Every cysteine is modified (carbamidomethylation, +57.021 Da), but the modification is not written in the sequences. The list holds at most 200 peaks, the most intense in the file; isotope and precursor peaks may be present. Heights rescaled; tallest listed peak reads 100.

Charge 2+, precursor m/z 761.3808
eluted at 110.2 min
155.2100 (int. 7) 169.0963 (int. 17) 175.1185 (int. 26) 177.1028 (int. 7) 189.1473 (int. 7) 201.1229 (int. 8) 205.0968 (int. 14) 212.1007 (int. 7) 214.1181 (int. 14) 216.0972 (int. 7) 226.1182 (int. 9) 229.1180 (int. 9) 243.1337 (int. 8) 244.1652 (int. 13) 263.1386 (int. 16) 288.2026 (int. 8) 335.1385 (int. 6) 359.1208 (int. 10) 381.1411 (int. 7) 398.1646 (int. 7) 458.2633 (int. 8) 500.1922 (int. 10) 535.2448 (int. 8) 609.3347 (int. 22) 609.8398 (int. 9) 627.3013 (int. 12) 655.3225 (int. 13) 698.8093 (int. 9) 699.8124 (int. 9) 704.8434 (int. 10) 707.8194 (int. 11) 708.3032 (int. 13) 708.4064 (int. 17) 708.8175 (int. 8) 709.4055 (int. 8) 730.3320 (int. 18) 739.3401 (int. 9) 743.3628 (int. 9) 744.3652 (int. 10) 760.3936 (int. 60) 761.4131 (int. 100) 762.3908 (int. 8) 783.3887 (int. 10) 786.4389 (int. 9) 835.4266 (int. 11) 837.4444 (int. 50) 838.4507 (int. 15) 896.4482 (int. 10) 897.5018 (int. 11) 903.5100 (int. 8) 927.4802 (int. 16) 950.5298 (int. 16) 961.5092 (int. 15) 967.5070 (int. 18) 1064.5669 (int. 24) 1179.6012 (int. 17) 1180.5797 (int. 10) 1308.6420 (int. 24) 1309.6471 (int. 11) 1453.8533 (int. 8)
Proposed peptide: VNEDNLEVFSTVR (confident, 99%)
PTMs: none | Molecular formula: C65H104N18O24 | Monoisotopic mass: 1520.7471 Da | Mass error: -0.0 ppm | Explained intensity: 29% | Bond coverage: 8 of 12 | Protein match: Cyclic pyranopterin monophosphate synthase (moaC, O66810) | Neutral mass: 1520.747 Da | Order not fixed by the main ion series: V1-N2, F9-V12
What each peak is:
  175.1185 y1
  214.1181 b2
  359.1208 int. NED
  609.3347 y5
  708.4064 y6
  709.4055 y6 M+1
  837.4444 y7
  838.4507 y7 M+1
  950.5298 y8
  1064.5669 y9
  1179.6012 y10
  1308.6420 y11
  1309.6471 y11 M+1

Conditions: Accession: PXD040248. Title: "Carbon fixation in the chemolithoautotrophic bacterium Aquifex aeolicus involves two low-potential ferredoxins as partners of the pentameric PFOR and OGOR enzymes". The sample comes from Aquifex aeolicus. Sample details: strain: VF5; material: cells; medium: SME mineral medium with thiosulfate under H2/CO2; time: late exponential phase; extract: total protein extract (5% SDS), S-Trap digestion. Protease: trypsin. Note that the data were acquired on Q Exactive with HCD fragmentation.